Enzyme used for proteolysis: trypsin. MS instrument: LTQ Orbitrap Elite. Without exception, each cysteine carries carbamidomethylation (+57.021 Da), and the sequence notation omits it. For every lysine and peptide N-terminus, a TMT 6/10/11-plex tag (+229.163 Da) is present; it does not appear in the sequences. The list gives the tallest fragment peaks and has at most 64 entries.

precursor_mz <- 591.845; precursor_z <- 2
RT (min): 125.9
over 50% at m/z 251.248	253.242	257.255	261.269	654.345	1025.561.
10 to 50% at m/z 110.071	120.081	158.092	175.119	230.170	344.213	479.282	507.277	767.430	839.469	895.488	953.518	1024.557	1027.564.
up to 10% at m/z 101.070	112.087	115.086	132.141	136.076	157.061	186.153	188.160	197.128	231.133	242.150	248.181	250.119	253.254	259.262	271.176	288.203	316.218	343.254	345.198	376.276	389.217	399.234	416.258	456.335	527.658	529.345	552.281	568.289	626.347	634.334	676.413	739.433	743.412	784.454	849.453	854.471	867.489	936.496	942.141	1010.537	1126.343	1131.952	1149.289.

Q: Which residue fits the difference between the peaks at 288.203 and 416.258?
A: A gap of 128.055 fits glutamine (Q), residue mass 128.059.

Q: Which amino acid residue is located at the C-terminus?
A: Arginine, R.

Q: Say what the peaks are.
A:
- Q immonium, 101.070
- R-NH3 immonium, 112.087
- F immonium, 120.081
- Y immonium, 136.076
- y1-NH3+, 158.092
- y1+, 175.119
- whole tag, 230.170
- y2-NH3+, 271.176
- y2+, 288.203
- a1+, 316.218
- b1+, 344.213
- FLQ internal, 389.217
- y3-NH3+, 399.234
- y3+, 416.258
- a2+, 479.282
- b2+, 507.277
- y4+, 529.345
- YFLQ internal, 552.281
- a3+, 626.347
- b3+, 654.345
- y5+, 676.413
- a4+, 739.433
- b4+, 767.430
- a5+, 867.489
- b5+, 895.488

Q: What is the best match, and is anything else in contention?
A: NYFLQIR, 0.99

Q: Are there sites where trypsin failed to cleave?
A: Zero missed sites.

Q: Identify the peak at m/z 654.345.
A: m/z 654.345 = b3+; the first 3 residues (NYF), charge 1+.

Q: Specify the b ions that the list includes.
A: b1, b2, b3, b4 and b5.

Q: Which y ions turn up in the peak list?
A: y1, y2, y3, y4 and y5.